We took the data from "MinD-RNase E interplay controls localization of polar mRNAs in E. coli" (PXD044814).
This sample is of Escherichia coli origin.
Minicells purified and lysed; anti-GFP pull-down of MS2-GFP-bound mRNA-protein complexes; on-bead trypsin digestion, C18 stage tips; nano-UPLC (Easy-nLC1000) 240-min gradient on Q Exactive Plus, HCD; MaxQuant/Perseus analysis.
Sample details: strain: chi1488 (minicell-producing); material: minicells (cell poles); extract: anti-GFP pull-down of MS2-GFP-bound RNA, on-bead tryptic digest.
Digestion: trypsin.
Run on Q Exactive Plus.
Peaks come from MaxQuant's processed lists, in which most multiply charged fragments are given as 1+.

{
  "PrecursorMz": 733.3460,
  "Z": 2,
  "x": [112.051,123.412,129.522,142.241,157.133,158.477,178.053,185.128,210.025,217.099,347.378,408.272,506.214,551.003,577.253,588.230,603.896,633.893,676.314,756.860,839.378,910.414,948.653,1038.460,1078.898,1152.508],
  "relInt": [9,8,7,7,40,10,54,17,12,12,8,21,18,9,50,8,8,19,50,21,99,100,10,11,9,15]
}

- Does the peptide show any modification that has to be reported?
  Yes, list carbamidomethylation on C11.

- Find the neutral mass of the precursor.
  1464.677 Da, calculated as (m/z − 1.00728) × 2.

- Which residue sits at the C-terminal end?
  That is arginine (R).

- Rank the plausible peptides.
  * AIENQAYVAGC(cam)NR - 0.99

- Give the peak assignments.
  506.214 [y4], 577.253 [y5], 676.314 [y6], 839.378 [y7], 910.414 [y8], 1038.460 [y9], 1152.508 [y10], 185.128 [b2], 157.133 [a2]

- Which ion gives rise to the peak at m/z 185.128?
  Peak m/z 185.128 -> b2: the first 2 residues (AI), charge 1+.

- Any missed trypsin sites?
  None.

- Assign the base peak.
  It is y8 at m/z 910.414: the last 8 residues (AYVAGCNR), charge 1+.